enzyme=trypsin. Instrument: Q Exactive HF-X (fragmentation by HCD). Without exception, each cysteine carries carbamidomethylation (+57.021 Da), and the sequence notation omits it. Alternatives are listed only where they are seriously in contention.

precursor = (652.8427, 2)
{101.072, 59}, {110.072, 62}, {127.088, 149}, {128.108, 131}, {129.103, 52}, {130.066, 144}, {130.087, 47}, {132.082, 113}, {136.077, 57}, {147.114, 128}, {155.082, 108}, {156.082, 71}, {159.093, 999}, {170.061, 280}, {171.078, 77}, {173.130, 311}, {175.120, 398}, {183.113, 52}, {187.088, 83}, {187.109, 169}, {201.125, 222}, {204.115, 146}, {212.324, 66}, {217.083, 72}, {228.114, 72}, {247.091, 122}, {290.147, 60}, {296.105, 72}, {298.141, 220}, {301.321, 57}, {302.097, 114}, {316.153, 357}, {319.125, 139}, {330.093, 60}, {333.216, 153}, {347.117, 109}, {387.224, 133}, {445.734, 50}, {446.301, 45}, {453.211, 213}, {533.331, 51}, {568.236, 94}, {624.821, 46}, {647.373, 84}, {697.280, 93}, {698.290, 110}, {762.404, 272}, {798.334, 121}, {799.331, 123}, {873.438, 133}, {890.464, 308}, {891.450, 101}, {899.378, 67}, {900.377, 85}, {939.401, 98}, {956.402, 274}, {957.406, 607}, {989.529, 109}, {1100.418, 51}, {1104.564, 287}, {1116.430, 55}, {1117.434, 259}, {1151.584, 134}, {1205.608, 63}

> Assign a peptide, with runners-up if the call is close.
- VTDVQDNSISVK	0.99

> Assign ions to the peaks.
- 316.153: b3
- 173.130: a2
- 890.464: y8
- 1104.564: y10
- 762.404: y7
- 201.125: b2
- 298.141: b3-H2O
- 333.216: y3
- 873.438: y8-NH3
- 387.224: int SISV
- 147.114: y1
- 989.529: y9
- 647.373: y6
- 1205.608: y11
- 101.072: immonium Q
- 129.103: y1-H2O
- 183.113: b2-H2O
- 533.331: y5
- 445.734: y8^2
- 130.087: y1-NH3
- 446.301: y4